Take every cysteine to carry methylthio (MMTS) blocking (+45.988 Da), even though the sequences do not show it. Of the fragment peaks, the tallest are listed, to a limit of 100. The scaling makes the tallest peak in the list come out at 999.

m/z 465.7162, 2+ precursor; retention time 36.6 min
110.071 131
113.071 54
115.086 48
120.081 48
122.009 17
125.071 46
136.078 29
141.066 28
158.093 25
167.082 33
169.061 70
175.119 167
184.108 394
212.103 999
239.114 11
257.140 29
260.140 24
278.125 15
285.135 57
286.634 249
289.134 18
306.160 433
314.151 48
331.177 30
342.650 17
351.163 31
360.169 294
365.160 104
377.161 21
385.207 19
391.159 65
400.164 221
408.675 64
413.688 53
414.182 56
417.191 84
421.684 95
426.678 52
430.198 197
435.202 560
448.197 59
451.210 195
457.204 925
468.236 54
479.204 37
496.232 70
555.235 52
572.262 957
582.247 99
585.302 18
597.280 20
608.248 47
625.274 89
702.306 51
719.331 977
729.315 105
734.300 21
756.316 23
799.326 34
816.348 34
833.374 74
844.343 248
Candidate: [Delta:H(2)C(2)]-ANFHEMR [90%]
Mods: an acetaldehyde adduct on the N-terminus
Mass error: +0.1 ppm
Matched intensity: 77%
Backbone bonds with an ion: 6 of 6
Neutral mass: 929.418 Da
Peak assignments: 212.103 -> b2, 719.331 -> y5, 572.262 -> y4, 457.204 -> parent-NH3^2, 435.202 -> y3, 306.160 -> y2, 184.108 -> a2, 360.169 -> y5^2, 286.634 -> y4^2, 175.119 -> y1, 110.071 -> Imm-H, 625.274 -> b5, 417.191 -> y6^2, 833.374 -> y6, 496.232 -> b4, 408.675 -> y6-NH3^2, 285.135 -> int. FH, 468.236 -> a4, 555.235 -> y4-NH3, 702.306 -> y5-NH3, 120.081 -> Imm-F, 608.248 -> b5-NH3, 479.204 -> b4-NH3, 816.348 -> y6-NH3, 351.163 -> y5-H2O^2, 331.177 -> a3, 257.140 -> int. FH-CO, 158.093 -> y1-NH3, 756.316 -> b6, 597.280 -> a5, 289.134 -> y2-NH3

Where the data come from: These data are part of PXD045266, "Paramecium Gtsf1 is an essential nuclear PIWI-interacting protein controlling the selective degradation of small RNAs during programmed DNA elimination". The specimen is from Paramecium triaurelia. Sample conditions: strain: 51; material: whole cells; time: about 1.5 h before onset of autogamy; extract: anti-FLAG immunoprecipitation. The sample was digested using trypsin. Instrument: LTQ Orbitrap Elite.